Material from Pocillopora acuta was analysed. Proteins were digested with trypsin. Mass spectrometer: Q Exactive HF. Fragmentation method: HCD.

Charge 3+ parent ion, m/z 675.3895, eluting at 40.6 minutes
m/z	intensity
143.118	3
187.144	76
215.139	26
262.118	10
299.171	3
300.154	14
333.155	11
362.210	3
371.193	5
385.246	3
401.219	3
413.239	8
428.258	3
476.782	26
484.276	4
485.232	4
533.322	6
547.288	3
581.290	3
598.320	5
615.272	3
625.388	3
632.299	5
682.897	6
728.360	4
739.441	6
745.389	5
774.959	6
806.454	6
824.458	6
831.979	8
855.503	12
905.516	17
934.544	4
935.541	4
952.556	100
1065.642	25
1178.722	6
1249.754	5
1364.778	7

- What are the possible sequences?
  TLFNALDAILPPERPTKK
Estimated probability: 0.99
Other possibilities: none in contention

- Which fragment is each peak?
  952.556: y8; 187.144: a2; 476.782: y8++; 215.139: b2; 1065.642: y9; 905.516: y16++; 300.154: int(ALD); 855.503: y7; 333.155: int(FNA); 262.118: int(FN); 413.239: int(LDAI); 831.979: y15++; 1364.778: y12; 533.322: y9++; 1178.722: y10; 682.897: y12++; 739.441: y13++; 774.959: y14++; 371.193: int(ALDA); 1249.754: y11; 935.541: y8-NH3; 934.544: y8-H2O; 547.288: b5; 625.388: y11++; 362.210: b3; 428.258: y7++; 299.171: int(NAL)

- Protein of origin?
  Elongation factor 1-alpha (EF1-alpha, Q2V085, Pocillopora damicornis), residues 227 to 244; it is shared, with other genes numbering 1.

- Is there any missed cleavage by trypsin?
  Count: 1. Location: after K17.

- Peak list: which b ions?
  b2, b3 and b5.